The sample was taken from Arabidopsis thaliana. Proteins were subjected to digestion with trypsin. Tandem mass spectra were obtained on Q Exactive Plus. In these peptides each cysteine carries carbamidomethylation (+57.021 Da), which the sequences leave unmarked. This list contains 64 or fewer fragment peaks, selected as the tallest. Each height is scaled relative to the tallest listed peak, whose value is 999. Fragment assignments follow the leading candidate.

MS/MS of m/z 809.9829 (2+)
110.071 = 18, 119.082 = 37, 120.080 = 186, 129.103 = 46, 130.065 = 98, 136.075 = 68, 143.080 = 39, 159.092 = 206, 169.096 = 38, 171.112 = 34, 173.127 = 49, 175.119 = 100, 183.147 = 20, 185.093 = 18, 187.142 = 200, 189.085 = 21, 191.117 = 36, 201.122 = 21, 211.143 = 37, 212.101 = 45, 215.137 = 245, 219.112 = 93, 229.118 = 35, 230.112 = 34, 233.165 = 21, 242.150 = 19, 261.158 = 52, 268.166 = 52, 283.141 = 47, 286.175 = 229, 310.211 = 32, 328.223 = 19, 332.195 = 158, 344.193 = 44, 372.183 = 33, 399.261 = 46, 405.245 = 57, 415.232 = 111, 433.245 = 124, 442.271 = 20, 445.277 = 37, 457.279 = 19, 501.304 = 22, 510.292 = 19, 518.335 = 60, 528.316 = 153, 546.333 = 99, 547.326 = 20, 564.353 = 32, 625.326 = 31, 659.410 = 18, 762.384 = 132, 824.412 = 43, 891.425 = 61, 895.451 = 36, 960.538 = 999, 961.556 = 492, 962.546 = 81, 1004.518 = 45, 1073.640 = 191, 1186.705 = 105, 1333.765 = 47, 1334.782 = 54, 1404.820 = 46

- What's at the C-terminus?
  That is arginine (R).

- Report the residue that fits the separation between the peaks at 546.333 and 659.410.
  Delta = 113.077; match: leucine or isoleucine (L/I) (residue mass 113.084).

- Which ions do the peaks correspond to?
  - y1, 175.12
- y4, 564.35
- y8, 960.54
- y9, 1073.64
- y10, 1186.71
- y11, 1333.77
- y12, 1404.82
- b2, 215.14
- b3, 286.18
- b4, 433.25
- b5, 546.33
- b6, 659.41
- y4-NH3, 547.33
- b3-H2O, 268.17
- b4-H2O, 415.23
- b5-H2O, 528.32
- a2, 187.14
- a4, 405.25
- a5, 518.34
- internal PA, 169.10
- internal AV, 171.11
- internal IP-CO, 183.15
- internal AF-CO, 191.12
- internal VE-CO, 201.12
- internal IP, 211.14
- internal AF, 219.11
- internal VE, 229.12
- internal FL-CO, 233.17
- internal FL, 261.16
- internal LAF, 332.20
- internal LAFL, 445.28
- internal PAVEL, 510.29
- immonium F, 120.08
- immonium Y, 136.08

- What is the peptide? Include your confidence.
  1) TLAFLIPAVELLYR (0.99)

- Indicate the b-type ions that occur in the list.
  b2, b3, b4, b5 and b6.